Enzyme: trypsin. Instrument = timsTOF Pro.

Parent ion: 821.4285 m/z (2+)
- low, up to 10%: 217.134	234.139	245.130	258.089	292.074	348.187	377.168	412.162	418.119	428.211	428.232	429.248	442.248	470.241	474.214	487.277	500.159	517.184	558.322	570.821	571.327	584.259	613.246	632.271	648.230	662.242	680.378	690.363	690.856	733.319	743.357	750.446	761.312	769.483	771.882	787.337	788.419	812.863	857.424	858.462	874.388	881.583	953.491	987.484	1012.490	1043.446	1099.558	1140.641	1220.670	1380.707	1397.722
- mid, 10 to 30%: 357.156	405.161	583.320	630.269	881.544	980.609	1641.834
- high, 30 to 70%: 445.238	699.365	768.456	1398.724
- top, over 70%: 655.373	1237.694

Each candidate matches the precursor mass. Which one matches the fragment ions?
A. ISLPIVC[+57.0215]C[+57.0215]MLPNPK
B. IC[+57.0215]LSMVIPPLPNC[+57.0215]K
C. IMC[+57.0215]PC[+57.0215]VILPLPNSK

Answer: C

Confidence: very strong
Fragment annotation:
y3: 348.187
y4: 445.238
y5: 558.322
y6: 655.373
y7: 768.456
y8: 881.544
y9: 980.609
y10: 1140.641
y10++: 570.821
y11: 1237.694
y12: 1397.722
y12++: 699.365
b2: 245.130
b3: 405.161
b5: 662.242
b6: 761.312
b7: 874.388
b8: 987.484
y4-NH3: 428.211
y7-H2O: 750.446
y11-NH3: 1220.670
y12-NH3: 1380.707
y12-H2O++: 690.363
y12-NH3++: 690.856
a2: 217.134
a3: 377.168
a6: 733.319
int C[+57.0215]P: 258.089
int PC[+57.0215]V: 357.156
int C[+57.0215]PC[+57.0215]: 418.119
int PC[+57.0215]VI: 470.241
int C[+57.0215]PC[+57.0215]V: 517.184
int PC[+57.0215]VIL: 583.320
int PC[+57.0215]VILP: 680.378
y10++ M+1: 571.327